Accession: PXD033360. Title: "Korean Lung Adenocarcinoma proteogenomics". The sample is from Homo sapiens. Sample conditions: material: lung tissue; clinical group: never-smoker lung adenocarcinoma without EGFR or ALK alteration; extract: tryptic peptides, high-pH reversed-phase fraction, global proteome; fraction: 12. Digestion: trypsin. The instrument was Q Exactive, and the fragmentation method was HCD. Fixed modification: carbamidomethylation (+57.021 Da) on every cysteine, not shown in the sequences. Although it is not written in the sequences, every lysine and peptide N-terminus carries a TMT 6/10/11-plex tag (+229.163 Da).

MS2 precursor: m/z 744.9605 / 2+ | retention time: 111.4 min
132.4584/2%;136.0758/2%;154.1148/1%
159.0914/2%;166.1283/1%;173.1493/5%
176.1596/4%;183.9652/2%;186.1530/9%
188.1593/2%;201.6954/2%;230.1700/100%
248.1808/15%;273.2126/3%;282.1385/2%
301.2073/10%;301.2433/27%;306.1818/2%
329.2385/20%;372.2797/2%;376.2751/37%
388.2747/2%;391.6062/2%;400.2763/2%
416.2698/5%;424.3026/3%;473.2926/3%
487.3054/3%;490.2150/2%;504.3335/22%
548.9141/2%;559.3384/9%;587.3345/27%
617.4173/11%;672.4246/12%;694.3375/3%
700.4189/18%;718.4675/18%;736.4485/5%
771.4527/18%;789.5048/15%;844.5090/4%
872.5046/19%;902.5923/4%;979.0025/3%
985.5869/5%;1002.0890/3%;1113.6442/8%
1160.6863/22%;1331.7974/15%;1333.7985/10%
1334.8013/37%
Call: VSGNLATIQK
Assignment confidence: firm
PTMs: only the fixed ones; Molecular formula: C60[13C]8H119N15[15N]2O19; Stretches of unproven order: none
Labelled peaks:
- 376.2751: y1
- 504.3335: y2
- 617.4173: y3
- 718.4675: y4
- 789.5048: y5
- 902.5923: y6
- 1160.6863: y9
- 329.2385: b1
- 416.2698: b2
- 473.2926: b3
- 587.3345: b4
- 700.4189: b5
- 771.4527: b6
- 872.5046: b7
- 985.5869: b8
- 1113.6442: b9
- 487.3054: y2-NH3
- 301.2433: a1
- 388.2747: a2
- 559.3384: a4
- 672.4246: a5
- 844.5090: a7
- 736.4485: p-NH3++
- 230.1700: tag ion